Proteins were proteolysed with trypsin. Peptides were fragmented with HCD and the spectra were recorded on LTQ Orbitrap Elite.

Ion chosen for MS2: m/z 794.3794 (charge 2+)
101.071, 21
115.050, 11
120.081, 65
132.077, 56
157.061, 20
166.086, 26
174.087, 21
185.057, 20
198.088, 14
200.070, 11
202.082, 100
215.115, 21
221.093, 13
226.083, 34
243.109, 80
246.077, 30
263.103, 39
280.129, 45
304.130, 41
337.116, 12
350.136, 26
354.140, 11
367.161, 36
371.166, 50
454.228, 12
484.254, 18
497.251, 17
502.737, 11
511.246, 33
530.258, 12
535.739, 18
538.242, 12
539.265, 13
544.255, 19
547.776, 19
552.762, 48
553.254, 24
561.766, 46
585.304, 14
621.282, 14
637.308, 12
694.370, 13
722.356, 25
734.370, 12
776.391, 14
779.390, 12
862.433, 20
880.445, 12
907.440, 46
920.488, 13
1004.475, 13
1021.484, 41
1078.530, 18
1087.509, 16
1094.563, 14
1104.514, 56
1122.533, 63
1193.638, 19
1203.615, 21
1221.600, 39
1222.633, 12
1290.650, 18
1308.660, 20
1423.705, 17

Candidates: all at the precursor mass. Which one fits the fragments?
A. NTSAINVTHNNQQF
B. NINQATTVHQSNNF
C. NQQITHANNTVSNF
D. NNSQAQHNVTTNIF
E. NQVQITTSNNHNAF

Best fit: C

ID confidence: 99%
Matched peaks: immonium Q (101.071); immonium F (120.081); y1 (166.086); int(SN-CO) (174.087); int(SN) (202.082); a2 (215.115); b2-NH3 (226.083); b2 (243.109); y2-NH3 (263.103); y2 (280.129); y3-NH3 (350.136); b3-NH3 (354.140); y3 (367.161); b3 (371.166); b8++ (454.228); b4 (484.254); b9-NH3++ (502.737); b9++ (511.246); y10++ (552.762); b10-NH3++ (553.254); b10++ (561.766); b5 (585.304); b6 (722.356); b8 (907.440); b9 (1021.484); y10 (1104.514); b10 (1122.533); b11 (1221.600)